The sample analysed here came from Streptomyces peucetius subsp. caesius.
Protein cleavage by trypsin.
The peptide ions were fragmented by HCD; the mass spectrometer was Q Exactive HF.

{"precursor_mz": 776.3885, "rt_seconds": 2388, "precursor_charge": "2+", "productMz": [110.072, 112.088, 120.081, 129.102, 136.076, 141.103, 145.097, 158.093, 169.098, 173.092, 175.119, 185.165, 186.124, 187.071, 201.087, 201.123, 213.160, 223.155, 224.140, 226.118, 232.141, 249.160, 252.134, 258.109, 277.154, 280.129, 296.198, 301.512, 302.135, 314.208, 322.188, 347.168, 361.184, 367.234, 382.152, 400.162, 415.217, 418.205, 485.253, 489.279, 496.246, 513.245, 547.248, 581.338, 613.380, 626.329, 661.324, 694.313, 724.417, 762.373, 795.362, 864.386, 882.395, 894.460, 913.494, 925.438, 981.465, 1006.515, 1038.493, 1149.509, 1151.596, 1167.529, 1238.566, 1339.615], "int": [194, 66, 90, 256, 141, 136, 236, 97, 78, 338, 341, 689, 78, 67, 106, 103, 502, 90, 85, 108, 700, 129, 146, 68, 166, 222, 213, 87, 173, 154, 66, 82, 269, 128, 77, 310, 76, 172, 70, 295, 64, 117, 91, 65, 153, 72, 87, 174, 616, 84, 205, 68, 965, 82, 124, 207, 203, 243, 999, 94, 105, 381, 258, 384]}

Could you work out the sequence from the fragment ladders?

Converting the precursor at m/z 776.3885 (2+) to neutral mass gives 1550.762 Da.

y ladder (C-terminus first), start = water + proton (19.018):
y1 175.119: +156.101 = R
y2 232.141: +57.022 = G
y3 347.168: +115.027 = D
y4 418.205: +71.037 = A
y5 547.248: +129.043 = E
y6 694.313: +147.065 = F
y7 795.362: +101.049 = T
y8 882.395: +87.033 = S
y9 981.465: +99.070 = V
y10 1038.493: +57.028 = G
y11 1167.529: +129.036 = E
y12 1238.566: +71.037 = A
y13 1339.615: +101.049 = T
Subtracting the last y ion from MH+: 212.15 = a gap (could be L/I + V, in either order)

For the b series, read from the N-terminus and start from a proton (1.007):
b2 213.160: +212.153 = a gap (could be L/I + V, in either order)
b3 314.208: +101.048 = T

The steps fix <gap 212.153>TAEGVSTFEADGR, where a mass stands for residues that they leave open.

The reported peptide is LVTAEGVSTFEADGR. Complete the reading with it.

212.153 = LV (calculated 212.152)
Calculated mass 1550.758 Da; observed 1550.762 Da.

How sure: secure, 99%
Assignments:
- R-NH3 immonium, 112.088
- F immonium, 120.081
- int TA-CO, 145.097
- y1-NH3, 158.093
- int TA, 173.092
- y1, 175.119
- a2, 185.165
- int EG, 187.071
- int AE, 201.087
- int VT, 201.123
- b2, 213.160
- y2, 232.141
- int AEG, 258.109
- b3-H2O, 296.198
- int TAE, 302.135
- b3, 314.208
- y3, 347.168
- b4-H2O, 367.234
- y4, 418.205
- y5, 547.248
- y6, 694.313
- y7, 795.362
- y8-H2O, 864.386
- y8, 882.395
- y9, 981.465
- y10, 1038.493
- y11-H2O, 1149.509
- y11, 1167.529
- y12, 1238.566
- y13, 1339.615